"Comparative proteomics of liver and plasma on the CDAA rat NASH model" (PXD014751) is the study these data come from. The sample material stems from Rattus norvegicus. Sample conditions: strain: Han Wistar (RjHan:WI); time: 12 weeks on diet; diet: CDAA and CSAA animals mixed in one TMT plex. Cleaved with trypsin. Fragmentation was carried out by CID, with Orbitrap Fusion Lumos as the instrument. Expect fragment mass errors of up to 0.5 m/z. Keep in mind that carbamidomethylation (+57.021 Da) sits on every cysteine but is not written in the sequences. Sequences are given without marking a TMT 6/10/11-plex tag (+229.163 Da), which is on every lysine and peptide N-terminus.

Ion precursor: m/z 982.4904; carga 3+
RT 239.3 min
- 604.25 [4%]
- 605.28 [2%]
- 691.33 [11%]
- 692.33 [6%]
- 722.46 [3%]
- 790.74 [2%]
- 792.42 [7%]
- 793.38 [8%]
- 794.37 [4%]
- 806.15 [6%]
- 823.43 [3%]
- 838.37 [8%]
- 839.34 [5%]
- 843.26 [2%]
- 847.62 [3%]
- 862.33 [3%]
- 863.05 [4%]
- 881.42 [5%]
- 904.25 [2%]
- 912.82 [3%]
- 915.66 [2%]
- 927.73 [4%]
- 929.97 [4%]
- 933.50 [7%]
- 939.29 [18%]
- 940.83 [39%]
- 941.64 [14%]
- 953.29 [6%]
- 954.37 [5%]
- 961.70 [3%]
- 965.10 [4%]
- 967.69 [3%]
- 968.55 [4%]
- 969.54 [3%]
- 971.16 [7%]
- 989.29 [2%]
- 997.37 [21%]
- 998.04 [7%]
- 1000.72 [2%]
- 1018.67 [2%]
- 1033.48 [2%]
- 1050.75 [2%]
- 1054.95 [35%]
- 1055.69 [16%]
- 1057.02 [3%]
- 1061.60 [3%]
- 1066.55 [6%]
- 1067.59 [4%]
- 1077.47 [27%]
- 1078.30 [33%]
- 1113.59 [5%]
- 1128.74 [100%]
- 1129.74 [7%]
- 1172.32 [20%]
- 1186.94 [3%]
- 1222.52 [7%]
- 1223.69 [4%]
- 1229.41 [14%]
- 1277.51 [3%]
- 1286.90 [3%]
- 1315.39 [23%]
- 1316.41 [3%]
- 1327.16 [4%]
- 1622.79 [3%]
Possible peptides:
- APLQELSPSEEEALRLDFSNN(deam)GWL 40%
- APLQELSPSEEEALRLDFSN(deam)NGWL 15%
- other 45%
Observed mass: 2944.449 Da
Matched peaks (top candidate):
604.25	y5
691.33	y6
838.37	y7
953.29	y8
1066.55	y9
1222.52	y10
881.42	b6
968.55	b7
997.37	b16 2+
1054.95	b17 2+
940.83	b15 2+ or y16 2+
692.33	y6 isotope
839.34	y7 isotope
969.54	b7 isotope
1067.59	y9 isotope
1223.69	y10 isotope